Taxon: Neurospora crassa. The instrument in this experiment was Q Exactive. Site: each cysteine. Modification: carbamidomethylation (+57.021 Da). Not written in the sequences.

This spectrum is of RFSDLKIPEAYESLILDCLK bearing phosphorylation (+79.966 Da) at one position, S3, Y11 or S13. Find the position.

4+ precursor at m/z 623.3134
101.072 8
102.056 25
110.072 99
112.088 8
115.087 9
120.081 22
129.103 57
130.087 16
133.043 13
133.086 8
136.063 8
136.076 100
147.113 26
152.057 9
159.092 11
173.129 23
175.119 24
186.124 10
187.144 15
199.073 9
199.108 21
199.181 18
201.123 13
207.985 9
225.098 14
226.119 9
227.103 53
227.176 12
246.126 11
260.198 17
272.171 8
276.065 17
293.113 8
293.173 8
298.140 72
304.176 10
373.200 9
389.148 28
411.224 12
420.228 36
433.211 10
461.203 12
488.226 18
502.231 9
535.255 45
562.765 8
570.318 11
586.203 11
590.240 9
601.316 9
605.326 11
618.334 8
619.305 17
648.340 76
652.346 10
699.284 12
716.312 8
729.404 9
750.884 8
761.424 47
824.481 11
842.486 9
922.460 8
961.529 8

The assignment to S3 agrees with b4 at 586.203 and b5 at 699.284, while the assignment to Y11 does not. What is seen for b4 at 586.203 and b5 at 699.284 fits S3 and does not fit S13. The peptide is RFS(ph)DLKIPEAYESLILDCLK; the site is S3.

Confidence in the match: 99%
Ions assigned: 136.076 [imm. Y]; 648.340 [y5]; 298.140 [internal PEA]; 129.103 [y1-H2O]; 227.103 [internal PE]; 761.424 [y6]; 535.255 [y4]; 420.228 [y3]; 389.148 [internal LDC]; 147.113 [y1]; 102.056 [imm. E]; 173.129 [internal SL-CO]; 120.081 [imm. F]; 199.108 [internal PE-CO]; 488.226 [b4-H3PO4]; 199.181 [internal LI-CO]; 276.065 [internal DC]; 260.198 [y2]; 619.305 [b10++]; 130.087 [y1-NH3]; 201.123 [internal SL]; 133.043 [imm. C(cam)]; 699.284 [b5]; 461.203 [internal PEAY]; 411.224 [internal IPEA]; 227.176 [internal LI]; 570.318 [b10-H3PO4++]; 586.203 [b4]; 304.176 [b2]; 373.200 [b3-H3PO4]; 502.231 [internal ILDC]; 842.486 [b7-H3PO4]; 729.404 [b6-H3PO4]; 590.240 [internal PEAYE]; 601.316 [b5-H3PO4]; 293.113 [internal YE]; 112.088 [imm. R-NH3]; 922.460 [b7-H2O]